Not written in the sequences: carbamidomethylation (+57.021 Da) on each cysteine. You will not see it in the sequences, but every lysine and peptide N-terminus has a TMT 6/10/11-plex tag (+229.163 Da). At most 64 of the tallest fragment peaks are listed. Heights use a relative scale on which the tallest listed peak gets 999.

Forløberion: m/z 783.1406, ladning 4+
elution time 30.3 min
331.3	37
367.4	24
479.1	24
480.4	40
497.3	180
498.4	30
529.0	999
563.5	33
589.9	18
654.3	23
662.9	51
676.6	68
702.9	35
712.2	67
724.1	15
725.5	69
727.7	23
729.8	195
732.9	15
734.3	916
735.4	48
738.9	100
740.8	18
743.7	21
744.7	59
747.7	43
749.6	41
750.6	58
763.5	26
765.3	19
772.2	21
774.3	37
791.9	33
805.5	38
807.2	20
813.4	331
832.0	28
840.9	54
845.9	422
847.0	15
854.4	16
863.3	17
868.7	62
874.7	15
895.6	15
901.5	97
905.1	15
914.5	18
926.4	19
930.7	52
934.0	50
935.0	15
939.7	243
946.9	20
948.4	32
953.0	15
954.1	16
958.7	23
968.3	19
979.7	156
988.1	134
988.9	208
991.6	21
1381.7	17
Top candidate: TPS[Phospho]PKEEDEEPES[Phospho]PPEKK
How sure: very likely, 95%
Theoretical neutral mass: 3128.5379 Da | Mass error: -1.5 ppm | Cleavages seen: 7 of 17 | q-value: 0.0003 | Taxon: Homo sapiens | Observed mass: 3128.533 Da | Order not fixed by the main ion series: P2-S3, P4-E7, D8-E10, P11-S13, P15-E16
Assigned peaks: 529.0 = y5^2 | 845.9 = y15^3 | 813.4 = y14^3 or y15-H3PO4^3 | 988.9 = b13-H3PO4^2 | 497.3 = b3-H3PO4 | 901.5 = y16^3 or y17-H3PO4^3 | 725.5 = y8^2 | 676.6 = y8-H3PO4^2 | 662.9 = b8-H3PO4^2 | 934.0 = y17^3 | 480.4 = y4^2 | 805.5 = y10-H3PO4^2 | 331.3 = b1 | 563.5 = y6-H3PO4^2 | 791.9 = b10-H3PO4^2 | 498.4 = b3-H3PO4 M+1 | 832.0 = b10-H2O^2 | 367.4 = y2^2 | 727.7 = b9-H3PO4^2 | 654.3 = b7^2

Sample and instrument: The specimen is from Homo sapiens. Proteins were subjected to digestion with trypsin. Instrument = Orbitrap Fusion Lumos; fragmentation = CID. Low-resolution MS/MS; allow 0.5 m/z on fragment masses.